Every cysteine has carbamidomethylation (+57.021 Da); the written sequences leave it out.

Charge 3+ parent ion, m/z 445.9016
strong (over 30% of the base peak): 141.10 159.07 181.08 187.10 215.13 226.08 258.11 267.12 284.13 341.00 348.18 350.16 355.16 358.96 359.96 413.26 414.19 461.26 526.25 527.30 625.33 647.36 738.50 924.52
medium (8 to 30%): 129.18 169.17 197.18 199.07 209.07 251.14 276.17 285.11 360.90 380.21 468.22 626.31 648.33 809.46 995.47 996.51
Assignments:
- 129.18: y1-H2O
- 226.08: b2-H2O
- 276.17: y2
- 413.26: y3
- 414.19: y3 isotope
- 526.25: y4
- 625.33: y5
- 626.31: y5 isotope
- 738.50: y6
- 809.46: y7
- 924.52: y8
- 995.47: y9
ID: ENPADALVLHEK (high)
Elemental formula: C58H94N16O20
Monoisotopic mass: 1334.6830 Da
Error: -0.0 ppm
Bond coverage: 8 of 11
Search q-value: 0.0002
Precursor neutral mass: 1334.683 Da
Order taken from the database: E1-P3, E11-K12

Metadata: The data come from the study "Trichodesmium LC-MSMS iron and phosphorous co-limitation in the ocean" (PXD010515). Source organism: Trichodesmium erythraeum IMS101. Recorded for this sample: strain: IMS101. Digestion of the proteins employed trypsin. What were the spectra measured on? Orbitrap Fusion. Fragments were measured at unit resolution, so match them within 0.5 m/z.